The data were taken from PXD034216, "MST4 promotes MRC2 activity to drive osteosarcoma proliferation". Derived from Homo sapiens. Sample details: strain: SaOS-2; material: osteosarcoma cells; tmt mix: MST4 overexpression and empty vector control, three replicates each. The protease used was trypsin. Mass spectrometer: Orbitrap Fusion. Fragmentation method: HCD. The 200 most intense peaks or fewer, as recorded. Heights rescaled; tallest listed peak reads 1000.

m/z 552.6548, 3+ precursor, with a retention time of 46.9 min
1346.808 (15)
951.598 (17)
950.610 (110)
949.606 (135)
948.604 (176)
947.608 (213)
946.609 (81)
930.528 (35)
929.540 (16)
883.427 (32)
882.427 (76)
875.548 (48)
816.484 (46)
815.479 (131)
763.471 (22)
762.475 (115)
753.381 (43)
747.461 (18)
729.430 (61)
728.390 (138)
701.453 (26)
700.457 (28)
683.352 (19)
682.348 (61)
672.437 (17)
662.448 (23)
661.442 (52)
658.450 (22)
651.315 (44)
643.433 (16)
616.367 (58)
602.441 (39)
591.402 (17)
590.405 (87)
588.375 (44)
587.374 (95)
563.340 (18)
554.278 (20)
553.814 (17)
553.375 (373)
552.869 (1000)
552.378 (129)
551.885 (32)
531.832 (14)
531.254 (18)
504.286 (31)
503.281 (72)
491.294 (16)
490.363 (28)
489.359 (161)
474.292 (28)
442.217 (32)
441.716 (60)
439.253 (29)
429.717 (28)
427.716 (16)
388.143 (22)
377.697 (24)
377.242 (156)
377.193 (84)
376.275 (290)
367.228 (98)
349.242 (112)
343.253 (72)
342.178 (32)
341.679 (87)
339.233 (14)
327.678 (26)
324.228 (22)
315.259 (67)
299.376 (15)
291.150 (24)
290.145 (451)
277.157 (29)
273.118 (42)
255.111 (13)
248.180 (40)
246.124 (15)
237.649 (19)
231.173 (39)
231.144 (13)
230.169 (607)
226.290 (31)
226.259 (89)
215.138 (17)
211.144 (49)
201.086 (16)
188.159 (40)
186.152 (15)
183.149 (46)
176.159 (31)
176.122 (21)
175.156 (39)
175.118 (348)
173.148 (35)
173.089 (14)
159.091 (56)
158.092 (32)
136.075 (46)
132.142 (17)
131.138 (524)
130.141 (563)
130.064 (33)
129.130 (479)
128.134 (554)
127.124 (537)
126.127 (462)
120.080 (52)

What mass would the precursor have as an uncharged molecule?
1654.943 Da. Working: subtract the proton mass 1.00728 from the m/z, then multiply by 3.

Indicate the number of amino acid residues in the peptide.
Its length is 10 residues.

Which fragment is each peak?
376.275 [y1], 489.359 [y2], 590.405 [y3], 661.442 [y4], 367.228 [b1], 277.157 [b2++], 682.348 [b3], 341.679 [b3++], 753.381 [b4], 377.193 [b4++], 882.427 [b5], 441.716 [b5++], 643.433 [y4-H2O], 339.233 [a1], 159.091 [W immonium], 230.169 [whole tag], 126.127 [reporter ion], 127.124 [reporter ion], 128.134 [reporter ion], 129.130 [reporter ion], 130.141 [reporter ion], 131.138 [reporter ion], 132.142 [reporter ion 13C], 231.173 [whole tag 13C], 342.178 [b3++ 13C], 377.697 [b4++ 13C], 442.217 [b5++ 13C], 490.363 [y2 13C], 662.448 [y4 13C], 683.352 [b3 13C], 883.427 [b5 13C]

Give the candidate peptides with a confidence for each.
[+229.1629]-HWEAELATLK[+229.1629]
Certainty: 99%
Alternative assignments: none found

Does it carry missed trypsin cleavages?
No missed cleavages.